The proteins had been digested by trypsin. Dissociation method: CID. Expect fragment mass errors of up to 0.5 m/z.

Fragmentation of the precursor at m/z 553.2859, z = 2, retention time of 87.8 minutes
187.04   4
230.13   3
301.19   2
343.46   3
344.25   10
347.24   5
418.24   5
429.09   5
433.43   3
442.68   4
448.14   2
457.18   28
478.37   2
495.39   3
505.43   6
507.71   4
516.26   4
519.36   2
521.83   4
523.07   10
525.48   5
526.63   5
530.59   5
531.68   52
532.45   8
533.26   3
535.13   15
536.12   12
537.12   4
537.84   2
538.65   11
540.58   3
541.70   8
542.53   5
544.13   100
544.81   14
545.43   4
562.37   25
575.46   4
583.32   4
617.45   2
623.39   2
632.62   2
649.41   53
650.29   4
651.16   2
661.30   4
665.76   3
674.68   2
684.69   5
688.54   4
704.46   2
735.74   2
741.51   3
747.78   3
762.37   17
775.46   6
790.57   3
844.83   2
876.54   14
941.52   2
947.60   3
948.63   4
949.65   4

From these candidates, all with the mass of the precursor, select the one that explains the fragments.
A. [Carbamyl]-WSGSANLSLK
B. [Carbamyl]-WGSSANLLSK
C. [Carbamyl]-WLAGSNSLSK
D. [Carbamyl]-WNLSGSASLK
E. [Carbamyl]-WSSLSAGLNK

Candidate D, [Carbamyl]-WNLSGSASLK. The number of matched b and y ions is 4 for A, 4 for B, 4 for C, 12 for D and 2 for E.

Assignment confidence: 90%
Matched peaks: y3 = 347.24; y4 = 418.24; y5 = 505.43; y6 = 562.37; y7 = 649.41; y8 = 762.37; y9 = 876.54; b1 = 230.13; b2 = 344.25; b3 = 457.18; b5-18 = 583.32; b7-18 = 741.51; b9-18 = 941.52; a4 = 516.26; y7+i = 650.29